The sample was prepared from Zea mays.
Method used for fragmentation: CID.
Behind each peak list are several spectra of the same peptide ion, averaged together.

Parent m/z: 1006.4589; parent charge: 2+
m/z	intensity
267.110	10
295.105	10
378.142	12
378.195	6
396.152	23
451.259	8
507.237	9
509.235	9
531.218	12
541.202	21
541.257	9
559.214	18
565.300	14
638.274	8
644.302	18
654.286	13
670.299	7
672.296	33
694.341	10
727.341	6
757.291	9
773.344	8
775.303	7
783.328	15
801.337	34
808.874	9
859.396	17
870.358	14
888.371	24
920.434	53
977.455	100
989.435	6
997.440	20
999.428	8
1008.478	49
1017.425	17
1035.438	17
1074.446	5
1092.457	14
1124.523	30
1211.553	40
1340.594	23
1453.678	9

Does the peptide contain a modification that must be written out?
No modifications to list.

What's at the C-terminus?
Residue: arginine (R).

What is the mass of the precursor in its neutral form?
The value is 2010.903 Da, the product of (m/z − 1.00728) and 2.

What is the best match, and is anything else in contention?
YMTYLESFGPEENYLR
ID confidence: confident

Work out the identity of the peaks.
267.110: a2 | 295.105: b2 | 378.142: b3-H2O | 378.195: int(TYL) | 396.152: b3 | 451.259: y3 | 507.237: int(TYLE) | 509.235: int(MTYL) | 531.218: a4 | 541.202: b4-H2O | 559.214: b4 | 565.300: y4 | 644.302: a5 | 654.286: b5-H2O | 672.296: b5 | 694.341: y5 | 727.341: y12^2 | 773.344: a6 | 783.328: b6-H2O | 801.337: b6 | 808.874: y13^2 | 859.396: y14^2 | 870.358: b7-H2O | 888.371: b7 | 920.434: y7 | 977.455: y8 | 997.440: precursor-H2O^2 | 1017.425: b8-H2O | 1035.438: b8 | 1074.446: b9-H2O | 1092.457: b9 | 1124.523: y9 | 1211.553: y10 | 1340.594: y11 | 1453.678: y12

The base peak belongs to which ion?
The peak at m/z 977.455 belongs to y8, i.e. the last 8 residues (GPEENYLR), charge 1+.

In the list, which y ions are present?
y3, y4, y5, y7, y8, y9, y10, y11, y12, y13 and y14.